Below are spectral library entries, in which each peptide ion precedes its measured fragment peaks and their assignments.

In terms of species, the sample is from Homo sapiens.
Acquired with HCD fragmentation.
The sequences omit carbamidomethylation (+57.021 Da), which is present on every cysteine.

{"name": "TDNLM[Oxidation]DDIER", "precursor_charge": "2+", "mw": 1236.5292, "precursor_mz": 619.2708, "MZ": [110.07, 129.10, 136.08, 147.11, 171.08, 175.12, 183.11, 189.09, 193.10, 197.13, 200.14, 203.10, 213.09, 213.99, 215.14, 217.08, 221.09, 228.13, 230.08, 243.13, 255.02, 260.20, 273.03, 274.01, 277.09, 284.01, 295.01, 304.16, 313.02, 313.11, 315.04, 322.14, 331.12, 338.57, 405.58, 417.25, 454.21, 471.99, 496.99, 509.99, 529.27, 531.90, 532.27, 539.00, 602.34, 647.30, 674.34, 703.32, 730.33, 783.15, 783.31, 787.43, 794.34, 809.90, 843.43, 907.42, 916.46, 917.41, 957.46, 1021.47, 1050.55, 1074.54, 1147.47, 1148.45], "abundance": [14, 14, 53, 12, 11, 28, 8, 11, 7, 6, 11, 6, 6, 7, 8, 47, 7, 9, 8, 6, 14, 10, 23, 8, 8, 45, 6, 23, 13, 11, 46, 7, 41, 6, 14, 34, 7, 7, 32, 11, 8, 7, 34, 6, 50, 75, 36, 7, 58, 8, 8, 30, 100, 10, 11, 29, 10, 9, 9, 14, 8, 10, 11, 11], "annotation": ["", "", "", "", "", "y1", "", "a2", "", "", "", "", "", "", "", "b2", "", "", "", "", "", "", "", "", "", "", "", "y2", "", "b3-18", "", "", "b3", "", "", "y3", "", "", "", "", "", "", "y4", "", "", "y5", "", "", "y6-64", "", "", "", "y6", "", "y7-64", "y7", "", "", "y8-64", "y8", "", "", "", ""]}
ID confidence: 99%

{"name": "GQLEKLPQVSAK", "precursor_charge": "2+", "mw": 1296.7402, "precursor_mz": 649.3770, "MZ": [101.07, 102.05, 110.07, 115.05, 115.09, 120.08, 129.07, 129.10, 130.09, 132.08, 133.06, 136.08, 141.07, 147.11, 157.10, 159.08, 169.06, 173.13, 175.12, 178.05, 186.09, 200.14, 201.12, 210.02, 218.15, 226.08, 226.12, 240.13, 243.11, 243.13, 244.09, 299.17, 303.21, 305.18, 313.11, 325.18, 330.17, 404.25, 412.22, 428.21, 556.84, 557.33, 577.27, 600.78, 611.35, 613.80, 629.36, 655.33, 669.39, 687.33, 715.37, 719.85, 742.44, 751.85, 763.37, 769.73, 819.91, 827.42, 851.91, 870.54, 981.57, 999.57, 1112.67, 1188.09], "abundance": [4, 3, 7, 6, 4, 6, 8, 91, 7, 19, 26, 16, 7, 29, 5, 7, 25, 11, 12, 13, 100, 4, 14, 17, 12, 8, 14, 15, 6, 12, 13, 23, 3, 25, 4, 6, 4, 5, 5, 6, 8, 4, 4, 4, 4, 4, 66, 5, 15, 5, 4, 5, 29, 4, 7, 4, 13, 4, 5, 24, 4, 19, 7, 3], "annotation": ["Q immonium", "E immonium", "", "", "", "", "", "y1-18", "y1-17", "", "", "", "int SA-18", "y1", "", "int SA", "b2-17", "", "", "", "b2", "y2-18", "y2-17", "", "y2", "", "int PQ", "", "", "int LE", "", "b3", "", "y3", "", "int PQV", "", "y4", "int PQVS", "b4", "y10^2+", "", "", "", "y6-18", "", "y6", "", "b6", "", "", "", "y7", "", "", "", "", "", "", "y8", "y9-18", "y9", "y10", ""]}
ID confidence: 99%

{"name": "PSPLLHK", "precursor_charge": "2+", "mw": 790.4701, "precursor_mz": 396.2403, "MZ": [110.07, 120.08, 129.10, 130.09, 139.09, 147.11, 155.08, 156.08, 157.10, 167.08, 175.12, 183.15, 185.09, 211.14, 223.15, 234.12, 248.15, 251.15, 264.13, 266.13, 266.16, 269.16, 284.17, 288.20, 291.97, 295.01, 295.19, 298.18, 304.20, 305.99, 323.01, 324.23, 337.02, 347.71, 352.70, 362.22, 364.23, 379.24, 387.23, 392.23, 401.29, 417.24, 433.29, 461.29, 479.29, 480.31, 497.28, 508.31, 510.34, 516.31, 520.32, 530.31, 548.32, 566.32, 589.38, 594.31, 607.39, 645.37, 676.41, 694.42, 701.51, 704.41], "abundance": [17, 2, 13, 7, 1, 9, 1, 5, 71, 5, 4, 6, 59, 8, 4, 2, 1, 19, 2, 1, 21, 2, 37, 2, 1, 5, 15, 4, 27, 5, 2, 7, 1, 5, 1, 2, 2, 6, 5, 6, 2, 1, 11, 19, 10, 3, 1, 7, 11, 5, 4, 2, 7, 2, 14, 1, 100, 2, 7, 38, 1, 6], "annotation": ["H immonium", "", "y1-18", "y1-17", "", "y1", "", "", "a2", "b2-18", "", "int PL-28", "b2", "int PL", "int LH-28", "", "", "int LH", "b3-18", "", "y2-18", "", "y2", "", "", "", "", "int SPL", "y5^2+", "", "", "int PLL", "", "y6^2+", "", "", "int LLH", "y3-18", "precursor-18^2+", "", "", "", "", "int PLLH", "", "", "", "b5", "y4", "", "", "", "", "", "", "", "y5", "b6", "y6-18", "y6", "", ""]}
ID confidence: 98%

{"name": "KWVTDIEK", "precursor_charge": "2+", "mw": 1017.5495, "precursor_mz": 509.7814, "MZ": [110.07, 120.08, 129.10, 130.07, 130.09, 132.08, 136.08, 139.09, 147.11, 151.09, 157.10, 159.08, 159.09, 170.06, 175.12, 183.11, 183.15, 193.11, 201.12, 215.14, 222.12, 229.12, 240.13, 243.13, 258.14, 267.18, 269.11, 270.16, 276.16, 286.16, 287.19, 298.16, 316.15, 330.17, 330.95, 346.93, 358.16, 389.24, 401.24, 429.23, 435.24, 459.21, 501.27, 501.77, 502.23, 504.26, 558.28, 587.31, 605.31, 612.32, 613.30, 615.31, 621.36, 630.32, 686.37, 704.38, 743.40, 748.41, 782.43, 791.41, 872.45, 873.45, 879.45, 890.46], "abundance": [16, 5, 100, 2, 19, 2, 2, 8, 28, 5, 4, 2, 21, 13, 7, 2, 4, 10, 8, 2, 2, 4, 9, 7, 17, 7, 5, 13, 16, 8, 2, 22, 9, 5, 4, 2, 2, 24, 7, 6, 2, 8, 7, 9, 9, 9, 2, 6, 28, 2, 5, 5, 2, 8, 4, 47, 4, 6, 7, 5, 5, 5, 6, 49], "annotation": ["", "", "y1-18", "", "y1-17", "", "", "", "y1", "", "", "", "W immonium", "", "", "int VT-18", "", "", "int VT", "int IE-28", "", "int DI", "", "int IE", "y2-18", "", "", "", "y2", "int WV", "a2", "b2-17", "int VTD", "int TDI", "", "", "int DIE", "y3", "", "int VTDI", "", "int TDIE", "precursor-17^2+", "", "int WVTD", "y4", "", "", "y5", "b5-18", "b5-17", "", "", "b5", "y6-18", "y6", "b6", "", "", "", "b7", "b7 iso1", "", "y7"]}
ID confidence: 99%

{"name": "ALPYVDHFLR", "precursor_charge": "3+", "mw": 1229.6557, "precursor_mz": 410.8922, "MZ": [101.07, 110.07, 112.08, 120.08, 128.10, 129.10, 130.09, 136.04, 136.08, 141.10, 147.11, 153.77, 157.13, 158.09, 169.10, 170.06, 175.12, 185.12, 185.13, 191.12, 198.11, 201.12, 221.45, 227.18, 233.13, 233.16, 235.14, 240.13, 260.20, 261.12, 261.16, 263.14, 267.24, 286.67, 288.20, 292.64, 306.64, 312.18, 315.18, 335.18, 343.51, 344.18, 349.52, 352.16, 360.19, 385.71, 393.72, 425.26, 435.27, 475.22, 475.25, 499.23, 523.77, 538.35, 561.36, 572.33, 651.36, 670.33, 687.36, 690.42, 708.43, 732.41, 786.43, 949.49], "abundance": [3, 26, 3, 61, 3, 14, 4, 3, 40, 5, 4, 3, 100, 4, 3, 3, 36, 4, 30, 6, 3, 13, 38, 4, 70, 5, 19, 4, 3, 31, 3, 11, 3, 6, 16, 10, 3, 4, 5, 3, 4, 22, 27, 3, 4, 3, 16, 4, 28, 7, 33, 3, 23, 4, 4, 56, 4, 3, 49, 3, 4, 3, 51, 39], "annotation": ["", "H immonium", "", "F immonium", "", "", "", "", "Y immonium", "", "", "", "a2", "y1-17", "", "", "y1", "", "b2", "", "", "", "", "", "int PY-28", "int FL-28", "int YV-28", "", "", "int PY", "int FL", "int YV", "", "y4^2+", "y2", "", "", "", "", "y5-18^2+", "", "y5^2+", "y8^3+", "int VDH", "int PYV", "", "y6^2+", "", "y3", "int PYVD", "y7^2+", "", "y8^2+", "", "", "y4", "", "y5-17", "y5", "", "", "", "y6", "y7"]}
ID confidence: 99%